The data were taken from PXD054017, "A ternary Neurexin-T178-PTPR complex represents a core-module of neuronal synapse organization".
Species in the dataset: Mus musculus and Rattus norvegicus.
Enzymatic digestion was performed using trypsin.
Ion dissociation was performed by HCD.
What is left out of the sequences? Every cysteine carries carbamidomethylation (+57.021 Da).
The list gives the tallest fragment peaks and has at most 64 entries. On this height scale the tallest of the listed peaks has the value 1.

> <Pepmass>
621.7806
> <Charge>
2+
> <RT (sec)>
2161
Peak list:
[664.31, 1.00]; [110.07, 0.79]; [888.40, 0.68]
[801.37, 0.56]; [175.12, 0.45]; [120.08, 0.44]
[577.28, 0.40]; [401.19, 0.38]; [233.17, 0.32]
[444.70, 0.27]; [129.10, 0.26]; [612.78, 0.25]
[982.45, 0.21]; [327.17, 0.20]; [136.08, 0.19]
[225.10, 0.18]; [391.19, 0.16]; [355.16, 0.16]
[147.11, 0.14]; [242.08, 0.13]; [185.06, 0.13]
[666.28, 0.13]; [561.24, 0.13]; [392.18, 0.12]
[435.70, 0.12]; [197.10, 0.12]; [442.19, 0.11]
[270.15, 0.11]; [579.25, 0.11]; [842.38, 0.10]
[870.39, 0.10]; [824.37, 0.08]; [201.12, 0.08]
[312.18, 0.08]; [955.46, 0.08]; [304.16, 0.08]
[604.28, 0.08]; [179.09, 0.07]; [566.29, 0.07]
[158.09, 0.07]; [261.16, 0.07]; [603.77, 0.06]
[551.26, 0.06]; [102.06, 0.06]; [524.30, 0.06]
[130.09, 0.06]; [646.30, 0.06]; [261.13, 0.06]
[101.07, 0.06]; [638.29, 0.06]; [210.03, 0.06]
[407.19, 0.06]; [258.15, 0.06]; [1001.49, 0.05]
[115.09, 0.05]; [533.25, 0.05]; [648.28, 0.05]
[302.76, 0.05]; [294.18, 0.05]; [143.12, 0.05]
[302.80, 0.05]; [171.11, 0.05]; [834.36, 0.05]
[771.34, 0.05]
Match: SN(-nh3)GLSHSWSER [75%]; else anything else [25%]
Precursor neutral mass: 1241.547 Da
Peaks accounted for: 102.06 (imm. E), 110.07 (imm. H), 143.12 (internal GL-CO), 158.09 (y1-NH3), 171.11 (internal GL), 175.12 (y1), 185.06 (b2), 197.10 (internal SH-CO), 201.12 (internal LS), 225.10 (internal SH), 242.08 (b3), 258.15 (internal GLS), 304.16 (y2), 327.17 (a4), 355.16 (b4), 391.19 (y3), 392.18 (y6-H2O++), 401.19 (y6++), 435.70 (y7-H2O++), 442.19 (b5), 444.70 (y7++), 551.26 (a6), 561.24 (b6-H2O), 577.28 (y4), 579.25 (b6), 612.78 (precursor-H2O++), 646.30 (y5-H2O), 648.28 (b7-H2O), 664.31 (y5), 801.37 (y6), 834.36 (b8-H2O), 870.39 (y7-H2O), 888.40 (y7), 1001.49 (y8)